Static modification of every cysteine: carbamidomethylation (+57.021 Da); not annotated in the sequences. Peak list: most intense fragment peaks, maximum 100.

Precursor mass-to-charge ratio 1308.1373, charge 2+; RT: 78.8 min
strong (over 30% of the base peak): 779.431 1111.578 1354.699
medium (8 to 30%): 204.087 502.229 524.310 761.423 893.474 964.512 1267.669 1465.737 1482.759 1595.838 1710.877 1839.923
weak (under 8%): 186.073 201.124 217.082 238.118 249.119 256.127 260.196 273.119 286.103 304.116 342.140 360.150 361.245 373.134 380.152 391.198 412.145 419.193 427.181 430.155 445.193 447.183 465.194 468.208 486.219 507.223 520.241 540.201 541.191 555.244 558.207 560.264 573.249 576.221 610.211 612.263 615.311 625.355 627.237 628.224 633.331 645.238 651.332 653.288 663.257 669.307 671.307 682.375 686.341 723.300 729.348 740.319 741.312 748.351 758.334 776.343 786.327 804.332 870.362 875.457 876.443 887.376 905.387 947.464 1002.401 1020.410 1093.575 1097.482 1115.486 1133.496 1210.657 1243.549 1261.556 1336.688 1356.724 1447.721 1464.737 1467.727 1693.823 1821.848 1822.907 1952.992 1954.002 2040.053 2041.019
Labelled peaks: 260.196 y2 +LK; 361.245 y3 +T; 524.310 y4 +Y; 625.355 y5 +T; 682.375 y6 +G; 779.431 y7 +P; 893.474 y8 +N; 964.512 y9 +A; 1111.578 y10 +F; 1210.657 y11 +V; 1267.669 y12 +G; 1354.699 y13 +S; 1482.759 y14 +Q; 1595.838 y15 +L; 1710.877 y16 +D; 1839.923 y17 +E; 1952.992 y18 +L; 2040.053 y19 +S; 217.082 b2 +TD; 304.116 b3 +S; 576.221 b6 +SGQ; 663.257 b7 +S; 776.343 b8 +L; 905.387 b9 +E; 1020.410 b10 +D; 1133.496 b11 +L; 1261.556 b12 +Q; 761.423 y7-H2O; 875.457 y8-H2O; 876.443 y8-NH3; 1093.575 y10-H2O; 1336.688 y13-H2O; 1464.737 y14-H2O; 1465.737 y14-NH3; 1822.907 y17-NH3; 286.103 b3-H2O; 373.134 b4-H2O; 430.155 b5-H2O; 758.334 b8-H2O; 887.376 b9-H2O; 1002.401 b10-H2O; 1115.486 b11-H2O; 1243.549 b12-H2O; 748.351 a8; 201.124 internal SL; 238.118 internal PGT-H2O; 256.127 internal PGT; 273.119 internal SGQ; 360.150 internal SSGQ; 391.198 internal SGVF; 419.193 internal PGTY; 445.193 internal SLED; 486.219 internal EDLQ; 520.241 internal PGTYT; 1954.002 y18 iso1
Best candidate: TDSSGQSLEDLQSGVFANPGTYTLK (0.90)
PTMs: none
Formula: C112H175N29O43
Error: +7.7 ppm
Intensity explained: 77%
Protein match: NTR domain-containing protein (DPMN_172131, A0A9D4E2J1)
Position in protein: 411-435

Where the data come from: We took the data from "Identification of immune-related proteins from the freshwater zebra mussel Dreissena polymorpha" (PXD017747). Sample source (organism): Dreissena polymorpha. The proteins underwent trypsin digestion. Measurements were performed with Q Exactive HF as the instrument.